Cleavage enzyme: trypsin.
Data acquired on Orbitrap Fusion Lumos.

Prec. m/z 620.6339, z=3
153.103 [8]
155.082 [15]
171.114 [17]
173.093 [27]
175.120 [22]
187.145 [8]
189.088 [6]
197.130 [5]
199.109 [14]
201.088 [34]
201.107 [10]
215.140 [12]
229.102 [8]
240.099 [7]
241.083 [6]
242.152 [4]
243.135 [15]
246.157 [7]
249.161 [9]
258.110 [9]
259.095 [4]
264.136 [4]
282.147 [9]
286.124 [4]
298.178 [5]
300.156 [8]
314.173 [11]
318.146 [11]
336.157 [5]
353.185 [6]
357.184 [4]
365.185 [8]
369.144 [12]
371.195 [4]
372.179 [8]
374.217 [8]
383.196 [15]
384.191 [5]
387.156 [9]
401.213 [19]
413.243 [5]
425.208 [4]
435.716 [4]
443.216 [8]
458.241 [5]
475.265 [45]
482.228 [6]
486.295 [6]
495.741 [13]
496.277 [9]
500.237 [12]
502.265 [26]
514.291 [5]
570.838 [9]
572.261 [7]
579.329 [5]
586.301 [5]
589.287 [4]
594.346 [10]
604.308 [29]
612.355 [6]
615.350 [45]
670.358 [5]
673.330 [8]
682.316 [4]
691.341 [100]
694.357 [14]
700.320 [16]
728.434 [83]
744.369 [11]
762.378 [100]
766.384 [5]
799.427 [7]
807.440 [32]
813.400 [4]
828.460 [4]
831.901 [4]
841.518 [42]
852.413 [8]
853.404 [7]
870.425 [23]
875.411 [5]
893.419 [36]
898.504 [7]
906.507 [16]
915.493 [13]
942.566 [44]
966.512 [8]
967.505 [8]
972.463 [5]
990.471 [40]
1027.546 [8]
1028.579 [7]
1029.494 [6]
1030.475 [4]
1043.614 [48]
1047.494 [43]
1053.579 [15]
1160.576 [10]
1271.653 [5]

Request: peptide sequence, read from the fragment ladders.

Precursor m/z 620.6339, charge 3+, neutral mass 1858.880 Da.

The y ions, taken from the C-terminus, build up from water plus a proton (19.018):
y1 175.120: +156.102 = R
y2 246.157: +71.037 = A
y3 374.217: +128.060 = Q
y4 475.265: +101.048 = T
y5 604.308: +129.043 = E
y6 691.341: +87.033 = S
y7 762.378: +71.037 = A
y8 893.419: +131.041 = M
y9 990.471: +97.052 = P
y10 1047.494: +57.023 = G
y11 1160.576: +113.082 = L/I
The gap from the last y ion to the whole peptide (MH+) is 699.31, which corresponds to a stretch of undetermined residues

Starting from a proton (1.007), the b series reads from the N-terminus:
b2 201.088: +200.081 = a gap that could be A + E
b3 314.173: +113.085 = L/I
b4 443.216: +129.043 = E
b5 572.261: +129.045 = E
b6 700.320: +128.059 = Q
b7 813.400: +113.080 = L/I
b8 870.425: +57.025 = G

Combined: <200.081>LEEQLGPMASETQAR. These steps give only the mass of each gap. Any L could be I.

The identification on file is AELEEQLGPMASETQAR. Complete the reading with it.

Gap 200.081 -> AE (200.080)
The whole peptide comes to 1858.873 Da, against 1858.880 measured.

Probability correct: 0.99
Labelled peaks:
- y1, 175.120
- y2, 246.157
- y3, 374.217
- y4, 475.265
- y5, 604.308
- y6, 691.341
- y7, 762.378
- y8, 893.419
- y9, 990.471
- y9^2, 495.741
- y10, 1047.494
- y11, 1160.576
- b2, 201.088
- b3, 314.173
- b4, 443.216
- b5, 572.261
- b6, 700.320
- b7, 813.400
- b8, 870.425
- y4-17, 458.241
- y5-18, 586.301
- y6-18, 673.330
- y7-18, 744.369
- y8-18, 875.411
- y9-18, 972.463
- y10-17, 1030.475
- b4-18, 425.208
- b8-18, 852.413
- b8-17, 853.404
- a2, 173.093
- int GP, 155.082
- int LG, 171.114
- int PM-28, 201.107
- int EL-28, 215.140
- int PM, 229.102
- int EQ-18, 240.099
- int EE-18, 241.083
- int QL, 242.152
- int EL, 243.135
- int EQ, 258.110
- int EE, 259.095
- int GPM, 286.124
- int EQL-18, 353.185
- int EEQ-18, 369.144
- int EQL, 371.195
- int ELE, 372.179
- int EEQ, 387.156
- int LEEQ, 500.237